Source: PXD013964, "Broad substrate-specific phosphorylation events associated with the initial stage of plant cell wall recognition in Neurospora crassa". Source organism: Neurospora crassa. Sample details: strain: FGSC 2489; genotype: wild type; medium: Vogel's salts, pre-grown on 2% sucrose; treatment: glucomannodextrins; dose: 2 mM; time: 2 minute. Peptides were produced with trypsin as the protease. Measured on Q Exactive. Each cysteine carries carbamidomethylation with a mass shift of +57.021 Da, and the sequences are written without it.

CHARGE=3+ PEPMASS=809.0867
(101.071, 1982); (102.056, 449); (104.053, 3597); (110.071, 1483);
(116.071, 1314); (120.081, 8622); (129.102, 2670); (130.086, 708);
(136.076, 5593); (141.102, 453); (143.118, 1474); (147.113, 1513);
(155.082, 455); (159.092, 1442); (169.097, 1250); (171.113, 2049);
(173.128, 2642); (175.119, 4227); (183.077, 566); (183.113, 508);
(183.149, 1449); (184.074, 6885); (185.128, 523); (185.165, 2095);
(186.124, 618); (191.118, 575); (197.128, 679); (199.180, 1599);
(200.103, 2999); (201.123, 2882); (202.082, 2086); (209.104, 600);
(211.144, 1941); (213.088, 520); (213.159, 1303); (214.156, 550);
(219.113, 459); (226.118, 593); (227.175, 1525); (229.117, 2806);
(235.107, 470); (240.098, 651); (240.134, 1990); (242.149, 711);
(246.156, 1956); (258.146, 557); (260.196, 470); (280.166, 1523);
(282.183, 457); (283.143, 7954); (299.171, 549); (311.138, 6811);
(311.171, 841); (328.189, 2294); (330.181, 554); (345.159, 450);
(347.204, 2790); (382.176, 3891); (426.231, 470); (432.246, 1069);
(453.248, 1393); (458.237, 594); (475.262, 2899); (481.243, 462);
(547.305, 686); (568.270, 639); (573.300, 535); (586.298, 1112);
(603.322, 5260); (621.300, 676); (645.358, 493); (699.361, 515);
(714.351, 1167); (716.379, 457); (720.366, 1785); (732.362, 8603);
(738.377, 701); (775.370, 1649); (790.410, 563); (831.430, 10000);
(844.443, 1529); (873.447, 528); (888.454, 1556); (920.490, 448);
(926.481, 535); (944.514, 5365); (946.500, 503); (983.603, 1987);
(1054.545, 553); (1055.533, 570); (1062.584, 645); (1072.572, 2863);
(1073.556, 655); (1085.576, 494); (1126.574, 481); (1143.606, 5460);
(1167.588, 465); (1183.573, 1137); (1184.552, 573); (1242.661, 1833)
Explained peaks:
Imm-Q 101.071
Imm-E 102.056
Imm-M 104.053
Imm-F 120.081
Imm-Y 136.076
internal AV-28 143.118
internal AV 171.113
internal TV-28 173.128
y1 175.119
internal TV-18 183.113
internal VL-28 185.165
internal AQ 200.103
internal TV 201.123
internal SN 202.082
internal VL 213.159
internal QL-28 214.156
internal VE 229.117
internal YA 235.107
internal VGT-18 240.134
internal QL 242.149
y2 246.156
internal VGT 258.146
a2 283.143
internal VAQ 299.171
b2 311.138
y3-17 330.181
internal NMV 345.159
y3 347.204
b3 382.176
a4 453.248
y4-17 458.237
y4 475.262
b4 481.243
y5-17 586.298
y5 603.322
b6-18 621.300
y6-18 714.351
b7-18 720.366
y6 732.362
b7 738.377
y7 831.430
y15^2+ 844.443
b9-18 920.490
y8 944.514
y9 1072.572
y10-17 1126.574
y10 1143.606
b11 1183.573
Hits:
1. FYAVGTVLSNMVAQLVEQQTAR (confidence 99%)
Elemental formula: C107H173N29O33S | Calculated mass: 2424.2471 Da | Mass error: -3.7 ppm | Cleavages seen: 15 of 21 | Species: Neurospora crassa | Neutral mass: 2424.238 Da